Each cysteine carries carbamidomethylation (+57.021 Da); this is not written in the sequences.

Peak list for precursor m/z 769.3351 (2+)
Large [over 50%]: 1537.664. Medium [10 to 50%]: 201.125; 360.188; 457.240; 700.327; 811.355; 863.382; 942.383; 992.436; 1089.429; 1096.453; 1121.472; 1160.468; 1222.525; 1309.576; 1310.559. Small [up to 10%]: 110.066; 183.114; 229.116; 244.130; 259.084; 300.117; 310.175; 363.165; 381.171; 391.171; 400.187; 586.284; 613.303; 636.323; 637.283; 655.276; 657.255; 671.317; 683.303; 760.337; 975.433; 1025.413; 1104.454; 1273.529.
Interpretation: EVSTEEYNEFYK - 0.99
Mass error: -4.1 ppm
Explained intensity: 61%
Cleavages seen: 9 of 11
Observed mass: 1536.656 Da
Identified fragments:
1537.664  parent
1309.576  y10
700.327  y5
992.436  y7
1222.525  y9
863.382  y6
457.240  y3
1121.472  y8
201.125  a2
310.175  y2
760.337  parent-H2O++
586.284  y4
229.116  b2
655.276  y10++
683.303  y5-NH3
1104.454  y8-NH3

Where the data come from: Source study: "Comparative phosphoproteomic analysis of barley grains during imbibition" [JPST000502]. Recorded for this sample: organism: Hordeum vulgare; strain: Golden Promise; material: embryo; extract: phosphopeptide enrichment (HAMMOC, titania). Proteins were subjected to digestion with trypsin. These spectra were measured on TripleTOF 5600.